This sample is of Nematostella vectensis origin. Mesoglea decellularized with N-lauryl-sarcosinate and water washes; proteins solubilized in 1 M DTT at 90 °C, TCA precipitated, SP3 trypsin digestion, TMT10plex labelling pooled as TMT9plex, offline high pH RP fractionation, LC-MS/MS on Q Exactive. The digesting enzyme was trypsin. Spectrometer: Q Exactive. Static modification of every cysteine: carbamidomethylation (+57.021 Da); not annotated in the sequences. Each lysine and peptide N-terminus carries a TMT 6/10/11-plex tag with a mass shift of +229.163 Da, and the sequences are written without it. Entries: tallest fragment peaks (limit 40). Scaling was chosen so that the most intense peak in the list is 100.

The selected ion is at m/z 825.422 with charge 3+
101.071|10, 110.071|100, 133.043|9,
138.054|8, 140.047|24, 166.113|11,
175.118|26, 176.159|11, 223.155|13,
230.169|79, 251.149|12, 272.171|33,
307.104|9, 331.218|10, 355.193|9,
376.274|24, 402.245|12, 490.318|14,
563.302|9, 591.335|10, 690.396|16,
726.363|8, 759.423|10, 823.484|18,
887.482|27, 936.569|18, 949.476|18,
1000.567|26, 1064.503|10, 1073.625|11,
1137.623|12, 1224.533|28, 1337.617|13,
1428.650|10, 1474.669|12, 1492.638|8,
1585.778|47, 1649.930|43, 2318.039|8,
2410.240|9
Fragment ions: 376.27 -> y1+ +K, 490.32 -> y2+ +N, 690.40 -> y4+ +AE, 949.48 -> y7+ +GSD, 1064.50 -> y8+ +D, 1224.53 -> y9+ +C, 1337.62 -> y10+ +I, 1474.67 -> y11+ +H, 591.34 -> b3+ +LM[Oxidation]T, 759.42 -> b5+ +PA, 887.48 -> b6+ +Q, 1000.57 -> b7+ +I, 1137.62 -> b8+ +H, 823.48 -> b6-CH4SO+, 936.57 -> b7-CH4SO+, 1073.63 -> b8-CH4SO+, 223.16 -> internal-IH-CO, 251.15 -> internal-IH, 101.07 -> imm(Q), 110.07 -> imm(H), 133.04 -> imm(C(cam)), 230.17 -> intact tag
Candidates:
#1 LM[Oxidation]TPAQIHICDGSDAENK: high
Modified residues: oxidation on M2
Formula: C98[13C]8H174N26[15N]2O35S2
Calculated mass: 2473.2347 Da
Intensity explained: 62%
Cleavages seen: 11 of 17
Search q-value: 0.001
Protein: phosphoenolpyruvate carboxykinase (GTP) (NEMVEDRAFT_v1g166166, A7S416)
Residues: 28-45
Protein's organism: Nematostella vectensis
Measured neutral mass: 2473.244 Da